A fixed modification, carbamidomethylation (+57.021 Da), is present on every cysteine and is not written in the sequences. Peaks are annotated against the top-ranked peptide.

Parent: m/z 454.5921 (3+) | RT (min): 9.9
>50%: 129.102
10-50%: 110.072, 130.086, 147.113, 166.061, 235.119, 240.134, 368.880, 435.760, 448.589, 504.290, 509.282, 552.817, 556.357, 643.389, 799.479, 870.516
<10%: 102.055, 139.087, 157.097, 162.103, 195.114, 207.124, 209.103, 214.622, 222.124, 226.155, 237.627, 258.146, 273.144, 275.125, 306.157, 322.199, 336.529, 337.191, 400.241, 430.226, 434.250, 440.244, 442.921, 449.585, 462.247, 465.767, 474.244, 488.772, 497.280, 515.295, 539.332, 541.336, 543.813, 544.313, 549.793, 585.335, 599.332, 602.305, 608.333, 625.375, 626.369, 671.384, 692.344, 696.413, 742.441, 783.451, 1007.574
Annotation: y(1) +K 147.113; y(5) 556.357; y(6) +S 643.389; y(6)(2+) 322.199; y(8) +GV 799.479; y(8)(2+) 400.241; y(9) +A 870.516; y(9)(2+) 435.760; y(10) +H 1007.574; y(10)(2+) 504.290; y(10)(3+) 336.529; y(11)(2+) +P 552.817; y(11)(3+) 368.880; b(2) +EK 258.146; b(12)(2+) 608.333; y(1)-H2O 129.102; y(1)-NH3 130.086; y(5)-NH3 539.332; y(6)-H2O 625.375; y(11)-H2O(2+) 543.813; b(2)-H2O 240.134; b(4)-H2O 474.244; b(4)-H2O(2+) 237.627; b(5)-H2O(2+) 273.144; b(6)-H2O 602.305; b(11)-H2O(2+) 549.793; b(12)-H2O(2+) 599.332; a(1) 102.055; p-H2O(3+) 448.589; internal GV 157.097; internal PH-CO 207.124; internal HA 209.103; internal KP 226.155; internal PH 235.119; internal PHA 306.157; internal KPHA 434.250; internal PHAGV 462.247; Imm-H 110.072; y(11)-H2O(2+) iso1 544.313
Peptide matches:
1. EKPHAGVSPRGVK (confident, 99%)
Modifications: none
Calculated monoisotopic mass: 1360.7575 Da
Precursor error: -2.2 ppm
Bond coverage: 7 of 12
Protein match: Lysine-specific demethylase 9 (RSBN1, Q5VWQ0)
Location: 74-86
Organism: Homo sapiens
Measured neutral mass: 1360.754 Da

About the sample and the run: Source species: Homo sapiens. Sample conditions: strain: U2OS; treatment: untreated; time: 0 h; extract: His10-SUMO-2 conjugate purification (denaturing). Proteins were digested with trypsin. Fragmentation mode: HCD.